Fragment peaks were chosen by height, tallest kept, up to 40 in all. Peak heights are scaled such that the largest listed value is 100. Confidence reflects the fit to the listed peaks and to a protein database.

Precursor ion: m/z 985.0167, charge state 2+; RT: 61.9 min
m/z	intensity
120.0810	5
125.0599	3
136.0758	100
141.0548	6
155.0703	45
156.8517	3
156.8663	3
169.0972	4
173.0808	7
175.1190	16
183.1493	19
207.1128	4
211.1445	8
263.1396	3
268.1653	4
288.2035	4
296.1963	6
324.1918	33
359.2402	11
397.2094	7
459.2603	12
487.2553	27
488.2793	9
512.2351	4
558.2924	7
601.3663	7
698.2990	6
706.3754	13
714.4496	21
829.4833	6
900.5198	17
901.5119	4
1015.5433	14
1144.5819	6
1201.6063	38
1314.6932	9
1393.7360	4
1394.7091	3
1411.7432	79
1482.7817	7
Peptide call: (pyro)-QIVYAPLGEDADLLEAIR, 99%
Modifications: cyclisation to pyroglutamate on the N-terminus
Elemental formula: C89H141N21O29
Intensity explained: 86%
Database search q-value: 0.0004
Protein: ATP phosphoribosyltransferase regulatory subunit (hisZ, A0A177N410)
Protein positions: 337-354
Residues the ladder does not order: Q1-V3
Fragment assignments:
- 175.1190: y1 +R
- 288.2035: y2 +I
- 359.2402: y3 +A
- 488.2793: y4 +E
- 601.3663: y5 +L
- 714.4496: y6 +L
- 829.4833: y7 +D
- 900.5198: y8 +A
- 1015.5433: y9 +D
- 1144.5819: y10 +E
- 1201.6063: y11 +G
- 1314.6932: y12 +L
- 1411.7432: y13 +P
- 706.3754: y13(2+)
- 1482.7817: y14 +A
- 324.1918: b3 +(pyro)-QIV
- 487.2553: b4 +Y
- 558.2924: b5 +A
- 1393.7360: y13-H2O
- 1394.7091: y13-NH3
- 207.1128: b2-H2O
- 296.1963: a3
- 459.2603: a4
- 169.0972: internal AP
- 183.1493: internal PL-CO
- 211.1445: internal PL
- 263.1396: internal VY
- 268.1653: internal PLG
- 397.2094: internal PLGE
- 512.2351: internal PLGED
- 136.0758: imm(Y)

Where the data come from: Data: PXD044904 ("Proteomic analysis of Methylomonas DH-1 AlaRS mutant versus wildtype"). The sample was prepared from Methylomonas sp. The sample: strain: DH-1; material: cells; medium: nitrate mineral salts medium with 20% methane. The proteins underwent trypsin digestion. Precursors were fragmented using HCD; instrument: Q Exactive Plus.